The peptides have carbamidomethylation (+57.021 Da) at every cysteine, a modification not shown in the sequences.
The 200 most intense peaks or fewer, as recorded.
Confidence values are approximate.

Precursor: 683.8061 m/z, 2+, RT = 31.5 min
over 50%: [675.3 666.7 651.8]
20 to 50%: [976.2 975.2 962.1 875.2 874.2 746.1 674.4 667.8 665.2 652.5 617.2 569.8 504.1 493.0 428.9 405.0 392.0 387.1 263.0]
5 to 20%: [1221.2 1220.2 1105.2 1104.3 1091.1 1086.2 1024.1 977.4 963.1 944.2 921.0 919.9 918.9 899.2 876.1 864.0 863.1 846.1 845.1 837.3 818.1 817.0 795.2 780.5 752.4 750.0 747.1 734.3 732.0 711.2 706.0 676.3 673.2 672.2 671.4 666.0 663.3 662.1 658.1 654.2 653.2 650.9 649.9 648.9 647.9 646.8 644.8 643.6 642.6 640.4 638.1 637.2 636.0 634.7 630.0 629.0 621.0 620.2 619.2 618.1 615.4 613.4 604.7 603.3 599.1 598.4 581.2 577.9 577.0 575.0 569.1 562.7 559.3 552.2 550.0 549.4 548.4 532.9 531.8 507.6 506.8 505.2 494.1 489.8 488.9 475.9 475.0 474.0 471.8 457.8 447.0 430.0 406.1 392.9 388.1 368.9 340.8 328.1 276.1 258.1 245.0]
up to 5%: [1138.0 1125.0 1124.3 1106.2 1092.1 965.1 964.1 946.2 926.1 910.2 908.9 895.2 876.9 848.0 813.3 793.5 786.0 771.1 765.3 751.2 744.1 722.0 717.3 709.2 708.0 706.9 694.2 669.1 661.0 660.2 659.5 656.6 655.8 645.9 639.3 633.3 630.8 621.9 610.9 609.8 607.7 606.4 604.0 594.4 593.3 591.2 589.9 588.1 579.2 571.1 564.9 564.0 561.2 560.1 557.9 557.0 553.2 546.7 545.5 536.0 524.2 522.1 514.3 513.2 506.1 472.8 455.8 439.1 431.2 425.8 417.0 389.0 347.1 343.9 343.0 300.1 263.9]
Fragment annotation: y2 +EK = 276.1, y3 +E = 405.0, y4 +V = 504.1, y5 +L = 617.2, y6 +E = 746.1, y8 +GA = 874.2, y9 +T = 975.2, y10 +E = 1104.3, b2 +M(+15.99)D = 263.0, b3 +E = 392.0, b4 +T = 493.0, b5 +G = 550.0, b6 +A = 621.0, b7 +E = 750.0, b2-H2O = 245.0, b4-H2O = 475.0, b8-H2O = 845.1, b9-H2O = 944.2, prec-H2O 2+ = 674.4, b3 M+1 = 392.9, y3 M+1 = 406.1, b4 M+1 = 494.1, y4 M+1 = 505.2, y5 M+1 = 618.1, b6 M+1 = 621.9, y6 M+1 = 747.1, b7 M+1 = 751.2, y8 M+1 = 875.2
Peptide: M(+15.99)DETGAELVEEK (99%)
Modifications: oxidation on M1
Mass error: +0.5 ppm
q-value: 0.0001
Order not shown by the fragments: M1-D2, E11-K12

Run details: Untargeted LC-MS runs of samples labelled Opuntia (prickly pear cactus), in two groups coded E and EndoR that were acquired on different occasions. The proteins underwent trypsin digestion. Fragmentation | CID. Low-resolution MS/MS; allow 0.5 m/z on fragment masses.